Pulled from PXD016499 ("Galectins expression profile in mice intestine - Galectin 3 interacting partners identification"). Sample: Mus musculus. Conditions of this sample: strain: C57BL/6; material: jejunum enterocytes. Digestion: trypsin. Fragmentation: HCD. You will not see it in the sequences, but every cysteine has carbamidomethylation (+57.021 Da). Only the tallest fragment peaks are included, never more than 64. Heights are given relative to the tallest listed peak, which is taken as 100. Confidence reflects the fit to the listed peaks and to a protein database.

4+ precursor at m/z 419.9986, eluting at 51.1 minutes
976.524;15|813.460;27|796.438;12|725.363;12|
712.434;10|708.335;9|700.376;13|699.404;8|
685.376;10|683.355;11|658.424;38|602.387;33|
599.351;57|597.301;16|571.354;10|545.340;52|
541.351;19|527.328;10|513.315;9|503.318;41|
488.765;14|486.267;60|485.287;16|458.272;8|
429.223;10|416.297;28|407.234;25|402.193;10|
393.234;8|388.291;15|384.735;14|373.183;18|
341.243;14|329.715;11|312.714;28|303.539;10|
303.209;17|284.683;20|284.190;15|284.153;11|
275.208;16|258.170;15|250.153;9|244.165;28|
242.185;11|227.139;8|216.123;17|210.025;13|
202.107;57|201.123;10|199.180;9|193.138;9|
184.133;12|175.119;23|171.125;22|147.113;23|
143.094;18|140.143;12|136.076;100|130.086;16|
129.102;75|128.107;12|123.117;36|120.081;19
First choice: KYHISALYVVDLKK
Estimated confidence: very high
PTMs: none
Chemical formula: C80H129N19O20
Precursor mass error: -0.5 ppm
Explained intensity: 33%
Neutral mass: 1675.965 Da
Residues whose order the peaks leave open: K1-H3, I4-A6
Matched peaks: 136.076 = imm Y, 129.102 = y1-H2O, 503.318 = y4, 602.387 = y5, 813.460 = b7, 407.234 = b7++, 147.113 = y1, 275.208 = y2, 130.086 = y1-NH3, 388.291 = y3, 976.524 = b8, 488.765 = b8++, 700.376 = b6, 796.438 = b7-NH3, 683.355 = b6-NH3, 429.223 = b3